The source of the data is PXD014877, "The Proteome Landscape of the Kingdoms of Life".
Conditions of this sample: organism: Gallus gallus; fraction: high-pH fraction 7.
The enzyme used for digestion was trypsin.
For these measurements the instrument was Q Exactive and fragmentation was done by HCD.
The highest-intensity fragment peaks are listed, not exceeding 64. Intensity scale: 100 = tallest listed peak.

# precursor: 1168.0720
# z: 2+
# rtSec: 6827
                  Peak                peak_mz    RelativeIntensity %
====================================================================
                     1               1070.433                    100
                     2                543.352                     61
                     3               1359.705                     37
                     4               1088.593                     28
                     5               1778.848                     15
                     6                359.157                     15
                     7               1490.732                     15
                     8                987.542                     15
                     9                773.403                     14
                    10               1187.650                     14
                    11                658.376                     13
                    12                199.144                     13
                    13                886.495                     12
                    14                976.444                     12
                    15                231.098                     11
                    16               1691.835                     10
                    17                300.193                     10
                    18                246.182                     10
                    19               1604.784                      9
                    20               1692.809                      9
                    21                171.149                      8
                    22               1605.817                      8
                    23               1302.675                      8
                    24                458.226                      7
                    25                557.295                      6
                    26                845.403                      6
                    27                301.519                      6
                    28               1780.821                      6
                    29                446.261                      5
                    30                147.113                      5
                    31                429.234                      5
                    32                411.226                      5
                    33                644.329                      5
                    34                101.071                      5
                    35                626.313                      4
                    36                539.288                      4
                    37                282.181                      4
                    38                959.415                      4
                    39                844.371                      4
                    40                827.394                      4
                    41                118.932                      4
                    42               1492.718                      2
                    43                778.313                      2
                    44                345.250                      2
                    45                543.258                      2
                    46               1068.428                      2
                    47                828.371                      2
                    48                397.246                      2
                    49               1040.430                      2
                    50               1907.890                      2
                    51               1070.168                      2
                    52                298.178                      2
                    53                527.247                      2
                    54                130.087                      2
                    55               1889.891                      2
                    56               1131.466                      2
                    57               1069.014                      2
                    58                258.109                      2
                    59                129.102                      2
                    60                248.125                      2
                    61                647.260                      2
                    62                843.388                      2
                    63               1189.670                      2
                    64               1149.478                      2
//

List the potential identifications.
#1 VVTEQSSNMGDVTTLDDPTVVK - high, 99%

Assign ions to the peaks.
543.352,y5
1359.705,y13
1088.593,y10
1778.848,y17
359.157,internal-TEQ
1490.732,y14
987.542,y9
773.403,y7
1187.650,y11
658.376,y6
199.144,b2
886.495,y8
976.444,b9
231.098,internal-TE
1691.835,y16
300.193,b3
246.182,y2
1604.784,y15
171.149,a2
1302.675,y12
458.226,internal-VTEQ
557.295,b5
845.403,b8
147.113,y1
429.234,b4
411.226,b4-H2O
644.329,b6
101.071,Q immonium
626.313,b6-H2O
539.288,b5-H2O
282.181,b3-H2O
959.415,b9-NH3
827.394,b8-H2O
345.250,y3
828.371,b8-NH3
397.246,internal-PTVV
298.178,internal-PTV
130.087,y1-NH3
1889.891,y18-NH3
1131.466,b11-NH3
1069.014,y20^2+
258.109,internal-EQ
129.102,y1-H2O

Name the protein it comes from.
Acetyl-coenzyme A synthetase (ACSS1A, F1NLR1, Gallus gallus), residues 628 to 649.

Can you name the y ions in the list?
y1, y2, y3, y5, y6, y7, y8, y9, y10, y11, y12, y13, y14, y15, y16, y17 and y20.

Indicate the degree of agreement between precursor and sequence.
The m/z calculates to 1168.0703, so the error is +1.4 ppm.

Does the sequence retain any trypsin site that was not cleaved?
No.